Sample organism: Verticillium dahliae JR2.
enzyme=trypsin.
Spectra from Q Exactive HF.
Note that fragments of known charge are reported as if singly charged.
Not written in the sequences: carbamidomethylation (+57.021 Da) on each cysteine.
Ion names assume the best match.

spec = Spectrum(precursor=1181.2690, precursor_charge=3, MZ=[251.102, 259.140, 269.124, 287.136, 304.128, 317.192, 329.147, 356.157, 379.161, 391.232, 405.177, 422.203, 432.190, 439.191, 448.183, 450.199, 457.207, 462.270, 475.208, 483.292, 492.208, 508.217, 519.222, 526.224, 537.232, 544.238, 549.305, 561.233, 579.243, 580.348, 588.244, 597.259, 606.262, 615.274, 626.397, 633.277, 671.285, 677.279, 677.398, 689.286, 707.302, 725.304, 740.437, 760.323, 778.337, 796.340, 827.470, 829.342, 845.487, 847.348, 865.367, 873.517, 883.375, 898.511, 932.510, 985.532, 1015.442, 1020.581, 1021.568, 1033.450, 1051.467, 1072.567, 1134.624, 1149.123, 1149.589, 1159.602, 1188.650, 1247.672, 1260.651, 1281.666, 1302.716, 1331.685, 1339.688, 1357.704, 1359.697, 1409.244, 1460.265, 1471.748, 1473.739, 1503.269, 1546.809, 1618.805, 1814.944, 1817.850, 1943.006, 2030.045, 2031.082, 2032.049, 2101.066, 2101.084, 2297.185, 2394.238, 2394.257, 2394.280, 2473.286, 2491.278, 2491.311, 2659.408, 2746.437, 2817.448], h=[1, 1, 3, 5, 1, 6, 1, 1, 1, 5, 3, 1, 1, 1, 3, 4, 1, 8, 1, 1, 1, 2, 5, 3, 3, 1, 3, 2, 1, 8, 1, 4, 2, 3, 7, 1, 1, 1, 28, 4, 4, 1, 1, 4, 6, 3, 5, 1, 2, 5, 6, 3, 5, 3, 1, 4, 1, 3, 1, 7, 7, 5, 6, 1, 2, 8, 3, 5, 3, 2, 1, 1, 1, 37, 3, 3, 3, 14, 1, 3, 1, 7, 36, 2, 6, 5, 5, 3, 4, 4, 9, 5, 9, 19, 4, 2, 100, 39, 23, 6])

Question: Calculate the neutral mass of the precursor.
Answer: From (m/z − 1.00728) × 3 we get 3540.785 Da.

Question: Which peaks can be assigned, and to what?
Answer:
317.192 → y3
626.397 → y6
740.437 → y7
827.470 → y8
898.511 → y9
985.532 → y10
1072.567 → y11
1159.602 → y12
1260.651 → y13
1357.704 → y14
1471.748 → y15
1618.805 → y16
1814.944 → y18
1943.006 → y19
2030.045 → y20
2101.084 → y21
2297.185 → y23
1149.123 → y23(2+)
2394.280 → y24
2491.311 → y25
1281.666 → y26(2+)
2659.408 → y27
2746.437 → y28
2817.448 → y29
1409.244 → y29(2+)
1503.269 → y31(2+)
1546.809 → y32(2+)
251.102 → b2
379.161 → b4
450.199 → b5
537.232 → b6
725.304 → b8
796.340 → b9
883.375 → b10
1051.467 → b12
1339.688 → y14-H2O
1188.650 → y24-H2O(2+)
2473.286 → y25-H2O
304.128 → b3-H2O
432.190 → b5-H2O
519.222 → b6-H2O
606.262 → b7-H2O
707.302 → b8-H2O
778.337 → b9-H2O
865.367 → b10-H2O
1033.450 → b12-H2O
422.203 → a5
287.136 → SAGA internal
391.232 → PPPV internal
462.270 → PPPVA internal
483.292 → PVASK internal
549.305 → PPPVAS internal

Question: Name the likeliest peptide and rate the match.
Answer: YSAGASSTASPAPPPVASKPVFNPTSSSASNPLVAAR
Conf.: 0.99

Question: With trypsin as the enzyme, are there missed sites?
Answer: Zero.

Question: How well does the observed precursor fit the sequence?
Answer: The error is +0.1 ppm, given a calculated m/z of 1181.2689.